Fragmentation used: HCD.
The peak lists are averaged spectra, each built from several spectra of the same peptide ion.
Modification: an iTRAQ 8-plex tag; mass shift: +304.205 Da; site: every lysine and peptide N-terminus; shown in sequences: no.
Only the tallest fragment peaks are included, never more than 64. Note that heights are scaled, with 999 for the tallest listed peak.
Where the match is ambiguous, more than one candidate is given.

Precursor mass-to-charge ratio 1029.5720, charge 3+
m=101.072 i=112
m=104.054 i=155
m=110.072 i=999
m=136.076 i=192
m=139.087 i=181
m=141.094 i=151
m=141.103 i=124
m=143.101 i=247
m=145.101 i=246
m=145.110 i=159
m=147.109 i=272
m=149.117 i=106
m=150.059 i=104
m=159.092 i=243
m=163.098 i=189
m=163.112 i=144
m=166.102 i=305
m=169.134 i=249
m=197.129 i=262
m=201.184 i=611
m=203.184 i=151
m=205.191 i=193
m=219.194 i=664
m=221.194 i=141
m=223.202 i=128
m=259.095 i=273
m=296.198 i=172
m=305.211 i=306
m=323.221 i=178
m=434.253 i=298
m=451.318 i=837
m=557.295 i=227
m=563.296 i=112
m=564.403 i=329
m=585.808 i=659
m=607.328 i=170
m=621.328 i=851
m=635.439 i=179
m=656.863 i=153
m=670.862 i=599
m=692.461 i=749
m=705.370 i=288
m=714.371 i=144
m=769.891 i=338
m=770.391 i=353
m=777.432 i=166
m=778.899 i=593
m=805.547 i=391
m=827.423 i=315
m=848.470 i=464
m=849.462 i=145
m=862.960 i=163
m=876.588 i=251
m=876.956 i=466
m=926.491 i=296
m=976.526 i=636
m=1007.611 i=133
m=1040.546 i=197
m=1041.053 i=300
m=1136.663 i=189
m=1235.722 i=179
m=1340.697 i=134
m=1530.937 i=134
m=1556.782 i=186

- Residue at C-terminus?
  That is lysine (K).

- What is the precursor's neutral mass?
  That works out to 3085.694 Da: (m/z − 1.00728) × 3.

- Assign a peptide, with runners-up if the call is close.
  EETLAQHGAVSEPVVVEMAIGALK
ID confidence: secure, 99%

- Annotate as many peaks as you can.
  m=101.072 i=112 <Q immonium>
m=104.054 i=155 <M immonium>
m=110.072 i=999 <H immonium>
m=136.076 i=192 <n/a>
m=139.087 i=181 <n/a>
m=141.094 i=151 <n/a>
m=141.103 i=124 <n/a>
m=143.101 i=247 <n/a>
m=145.101 i=246 <n/a>
m=145.110 i=159 <n/a>
m=147.109 i=272 <n/a>
m=149.117 i=106 <n/a>
m=150.059 i=104 <n/a>
m=159.092 i=243 <n/a>
m=163.098 i=189 <n/a>
m=163.112 i=144 <n/a>
m=166.102 i=305 <n/a>
m=169.134 i=249 <internal PV-28>
m=197.129 i=262 <internal PV>
m=201.184 i=611 <n/a>
m=203.184 i=151 <n/a>
m=205.191 i=193 <n/a>
m=219.194 i=664 <n/a>
m=221.194 i=141 <n/a>
m=223.202 i=128 <n/a>
m=259.095 i=273 <n/a>
m=296.198 i=172 <internal PVV>
m=305.211 i=306 <whole tag>
m=323.221 i=178 <n/a>
m=434.253 i=298 <b1>
m=451.318 i=837 <y1>
m=557.295 i=227 <b7^2>
m=563.296 i=112 <b2>
m=564.403 i=329 <y2>
m=585.808 i=659 <b8^2>
m=607.328 i=170 <n/a>
m=621.328 i=851 <b9^2>
m=635.439 i=179 <y3>
m=656.863 i=153 <n/a>
m=670.862 i=599 <b10^2>
m=692.461 i=749 <y4>
m=705.370 i=288 <b11-18^2>
m=714.371 i=144 <b11^2>
m=769.891 i=338 <b12-18^2>
m=770.391 i=353 <b12-17^2>
m=777.432 i=166 <b4>
m=778.899 i=593 <b12^2>
m=805.547 i=391 <y5>
m=827.423 i=315 <b13^2>
m=848.470 i=464 <b5>
m=849.462 i=145 <b5 isotope>
m=862.960 i=163 <n/a>
m=876.588 i=251 <y6>
m=876.956 i=466 <b14^2>
m=926.491 i=296 <b15^2>
m=976.526 i=636 <b6>
m=1007.611 i=133 <y7>
m=1040.546 i=197 <b17^2>
m=1041.053 i=300 <b17^2 isotope>
m=1136.663 i=189 <y8>
m=1235.722 i=179 <y9>
m=1340.697 i=134 <b10>
m=1530.937 i=134 <y12>
m=1556.782 i=186 <b12>

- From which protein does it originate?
  Nicotinamide-nucleotide amidohydrolase PncC (pncC, P0A6G3), residues 69 to 92.

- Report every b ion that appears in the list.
  b1, b2, b4, b5, b6, b7, b8, b9, b10, b11, b12, b13, b14, b15 and b17.

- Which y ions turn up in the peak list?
  y1, y2, y3, y4, y5, y6, y7, y8, y9 and y12.

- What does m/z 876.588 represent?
  m/z 876.588 = y6; the last 6 residues (AIGALK), charge 1+.